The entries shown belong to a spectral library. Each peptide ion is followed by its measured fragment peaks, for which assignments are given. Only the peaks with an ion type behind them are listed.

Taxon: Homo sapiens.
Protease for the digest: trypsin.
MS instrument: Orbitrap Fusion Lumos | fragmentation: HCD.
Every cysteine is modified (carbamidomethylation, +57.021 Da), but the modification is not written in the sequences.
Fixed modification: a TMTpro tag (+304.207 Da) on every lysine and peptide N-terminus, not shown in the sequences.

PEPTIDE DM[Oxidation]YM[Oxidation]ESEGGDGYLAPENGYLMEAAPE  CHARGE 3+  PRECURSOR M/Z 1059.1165
136.076 189 Imm-Y
148.060 19 y1
227.102 62 y2-H2O
230.077 24 int. GGD
245.113 999 y2
261.090 24 int. ME
274.103 17 int. SEG
277.085 18 int. M[Oxidation]E
287.099 31 int. GGDG
316.150 55 y3
332.127 27 int. MEA
335.135 34 int. NGY
341.145 76 int. PEN
398.166 57 int. PENG
420.241 80 b1
448.219 17 int. NGYL
561.230 81 int. PENGY
567.277 65 b2
666.342 18 b3-CH4SO
674.314 62 int. PENGYL
702.344 26 a3
730.340 136 b3
813.377 43 b4-CH4SO
877.375 115 b4
942.418 64 b5-CH4SO
988.408 39 b5-H2O
1006.419 196 b5
1029.448 36 b6-CH4SO
1075.437 33 b6-H2O
1076.468 61 y10-H2O
1093.447 82 b6
1158.492 49 b7-CH4SO
1204.480 30 b7-H2O
1222.492 97 b7
1279.513 34 b8
1336.532 34 b9
1387.562 40 b10-CH4SO
1444.584 23 b11-CH4SO
1451.561 36 b10
1508.583 46 b11
1607.649 29 b12-CH4SO
1671.642 24 b12
1720.726 27 b13-CH4SO
1784.725 16 b13
1785.725 24 b13 isotope
1791.766 24 b14-CH4SO
1855.759 29 b14
Est. probability: 0.99